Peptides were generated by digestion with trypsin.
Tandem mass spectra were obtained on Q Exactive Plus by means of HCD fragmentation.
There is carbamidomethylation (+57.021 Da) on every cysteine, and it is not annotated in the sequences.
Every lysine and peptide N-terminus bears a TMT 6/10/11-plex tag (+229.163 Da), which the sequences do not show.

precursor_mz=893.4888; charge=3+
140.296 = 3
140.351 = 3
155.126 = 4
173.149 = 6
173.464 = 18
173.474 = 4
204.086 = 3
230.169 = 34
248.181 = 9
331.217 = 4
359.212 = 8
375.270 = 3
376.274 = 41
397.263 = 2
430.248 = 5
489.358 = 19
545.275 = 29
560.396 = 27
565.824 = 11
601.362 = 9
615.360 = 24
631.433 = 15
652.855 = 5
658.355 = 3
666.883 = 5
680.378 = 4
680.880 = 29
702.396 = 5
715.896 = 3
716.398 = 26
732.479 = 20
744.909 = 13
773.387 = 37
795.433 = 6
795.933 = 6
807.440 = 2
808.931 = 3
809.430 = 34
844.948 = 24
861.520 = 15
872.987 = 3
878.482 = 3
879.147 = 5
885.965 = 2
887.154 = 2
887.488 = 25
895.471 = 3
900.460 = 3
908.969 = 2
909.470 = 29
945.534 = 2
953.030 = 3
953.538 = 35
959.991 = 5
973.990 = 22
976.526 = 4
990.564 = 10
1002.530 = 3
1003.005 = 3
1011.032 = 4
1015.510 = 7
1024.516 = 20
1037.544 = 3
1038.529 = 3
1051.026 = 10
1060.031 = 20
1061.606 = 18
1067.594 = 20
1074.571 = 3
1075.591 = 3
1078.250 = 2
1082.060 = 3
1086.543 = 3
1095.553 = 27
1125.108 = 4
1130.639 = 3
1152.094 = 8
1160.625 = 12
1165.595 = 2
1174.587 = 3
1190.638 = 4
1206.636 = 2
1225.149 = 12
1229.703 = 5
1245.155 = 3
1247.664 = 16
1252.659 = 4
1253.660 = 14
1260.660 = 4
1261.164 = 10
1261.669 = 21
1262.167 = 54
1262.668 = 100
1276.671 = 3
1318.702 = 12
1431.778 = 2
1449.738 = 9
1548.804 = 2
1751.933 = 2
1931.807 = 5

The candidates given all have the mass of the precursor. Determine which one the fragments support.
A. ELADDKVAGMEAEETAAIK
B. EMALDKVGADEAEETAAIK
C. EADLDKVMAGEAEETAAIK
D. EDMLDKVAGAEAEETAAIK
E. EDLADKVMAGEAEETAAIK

Candidate C, EADLDKVMAGEAEETAAIK.

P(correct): 99%
Peak assignments:
- y(1) +K, 376.274
- y(2) +I, 489.358
- y(3) +A, 560.396
- y(4) +A, 631.433
- y(5) +T, 732.479
- y(6) +E, 861.520
- y(7) +E, 990.564
- y(8) +A, 1061.606
- y(9) +E, 1190.638
- y(10) +G, 1247.664
- y(11) +A, 1318.702
- y(12) +M, 1449.738
- y(13) +V, 1548.804
- y(14)^2 +K, 953.538
- y(16)^2 +LD, 1067.594
- y(17)^2 +D, 1125.108
- y(18)^2 +A, 1160.625
- b(1) +E, 359.212
- b(2) +A, 430.248
- b(3) +D, 545.275
- b(4) +L, 658.355
- b(5) +D, 773.387
- b(6) +K, 1130.639
- b(6)^2, 565.824
- b(7) +V, 1229.703
- b(7)^2, 615.360
- b(8)^2 +M, 680.880
- b(9) +A, 1431.778
- b(9)^2, 716.398
- b(10)^2 +G, 744.909
- b(11)^2 +E, 809.430
- b(12)^2 +A, 844.948
- b(13)^2 +E, 909.470
- b(14)^2 +E, 973.990
- b(15)^2 +T, 1024.516
- b(16)^2 +A, 1060.031
- b(17)^2 +A, 1095.553
- b(18)^2 +I, 1152.094
- y(15)-17^2, 1002.530
- b(13)-18^2, 900.460
- b(15)-18^2, 1015.510
- b(16)-18^2, 1051.026
- b(17)-18^2, 1086.543
- a(1), 331.217
- p-18^3, 887.488
- cleaved tag, 230.169